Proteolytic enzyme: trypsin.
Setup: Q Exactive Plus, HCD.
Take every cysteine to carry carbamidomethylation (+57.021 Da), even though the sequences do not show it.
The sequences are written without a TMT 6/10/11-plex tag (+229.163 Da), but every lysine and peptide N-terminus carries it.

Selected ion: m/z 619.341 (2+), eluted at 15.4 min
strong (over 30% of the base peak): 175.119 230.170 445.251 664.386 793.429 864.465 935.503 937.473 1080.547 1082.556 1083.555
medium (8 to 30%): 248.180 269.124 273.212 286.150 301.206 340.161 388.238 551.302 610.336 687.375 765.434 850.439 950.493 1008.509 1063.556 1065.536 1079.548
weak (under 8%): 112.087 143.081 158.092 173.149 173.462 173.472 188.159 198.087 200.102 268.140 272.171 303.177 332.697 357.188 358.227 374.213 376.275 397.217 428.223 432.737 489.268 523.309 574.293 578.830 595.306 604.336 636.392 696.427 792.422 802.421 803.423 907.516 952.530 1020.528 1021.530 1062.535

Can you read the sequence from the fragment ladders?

The neutral mass calculated from the precursor m/z 619.341 and charge 2+ is 1236.667 Da.

Beginning at water plus a proton (19.018), read the y ions from the C-terminus:
y1 175.119: +156.101 = R
y2 303.177: +128.058 = Q
y3 374.213: +71.036 = A
y4 445.251: +71.038 = A
y5 574.293: +129.042 = E
y6 687.375: +113.082 = L/I
y7 850.439: +163.064 = Y
y8 937.473: +87.034 = S
Delta mass, final y ion to intact peptide (MH+): 300.20 = A with the terminal +229.16

Take a proton (1.007) as the start and read the b series from the N-terminus:
b1 301.206: +300.199 = A with the terminal +229.16
b2 388.238: +87.032 = S
b3 551.302: +163.064 = Y
b4 664.386: +113.084 = L/I
b5 793.429: +129.043 = E
b6 864.465: +71.036 = A
b7 935.503: +71.038 = A
b8 1063.556: +128.053 = Q
Difference between MH+ less water and the last b ion: 156.11 = R

The spectrum is assigned to ASYLEAAQR, calculated mass 1236.667 Da. The ladders do not distinguish L from I.

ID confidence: 0.99
Assignments:
- imm(R-17), 112.087
- internal AA, 143.081
- y1-17, 158.092
- y1, 175.119
- internal AQ, 200.102
- whole tag, 230.170
- a1, 273.212
- y2-17, 286.150
- b1, 301.206
- y2, 303.177
- y3-17, 357.188
- y3, 374.213
- b2, 388.238
- y4-17, 428.223
- y4, 445.251
- a3, 523.309
- b3, 551.302
- y5, 574.293
- prec-18(2+), 610.336
- a4, 636.392
- b4, 664.386
- y6, 687.375
- a5, 765.434
- b5, 793.429
- y7, 850.439
- b6, 864.465
- b7, 935.503
- y8, 937.473
- b8, 1063.556